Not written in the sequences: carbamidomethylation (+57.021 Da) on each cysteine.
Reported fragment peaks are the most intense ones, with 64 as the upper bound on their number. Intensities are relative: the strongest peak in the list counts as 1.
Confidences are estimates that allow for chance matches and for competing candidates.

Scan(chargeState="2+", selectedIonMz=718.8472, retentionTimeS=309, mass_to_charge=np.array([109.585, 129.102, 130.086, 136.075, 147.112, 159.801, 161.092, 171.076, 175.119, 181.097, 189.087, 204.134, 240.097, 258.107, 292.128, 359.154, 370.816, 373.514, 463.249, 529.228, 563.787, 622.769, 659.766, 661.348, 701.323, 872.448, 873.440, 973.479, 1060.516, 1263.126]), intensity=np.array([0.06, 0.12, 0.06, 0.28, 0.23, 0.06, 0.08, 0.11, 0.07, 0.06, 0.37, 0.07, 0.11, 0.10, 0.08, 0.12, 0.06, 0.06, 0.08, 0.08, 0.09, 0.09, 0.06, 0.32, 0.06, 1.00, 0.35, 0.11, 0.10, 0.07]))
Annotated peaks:
ion	m/z
y1 +K	147.11
y4 +NTT	463.25
y6 +PT	661.35
y8 +PN	872.45
y9 +T	973.48
y10 +S	1060.52
b2 +ST	189.09
y1-H2O	129.10
y1-NH3	130.09
b2-H2O	171.08
b3-H2O	258.11
b4-H2O	359.15
a2	161.09
ID: STSTSTPNPTNTTK, 99%
Modifications: none | Molecular formula: C57H97N17O26 | Bonds covered: 7 of 13 | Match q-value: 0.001 | Protein match: Probable polyketide synthase 16 (pks16, Q869W9) | Neutral mass: 1435.680 Da | Order taken from the database: S1-T2, S3-T4, P7-N8, P9-T10, N11-T13

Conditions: Species in the dataset: Dictyostelium discoideum and Salmonella enterica subsp. enterica serovar Typhimurium str. 14028S. The sample: fraction: gel slice 3. Proteins were subjected to digestion with trypsin. Mass spectrometer: Q Exactive. Fragmentation method: HCD.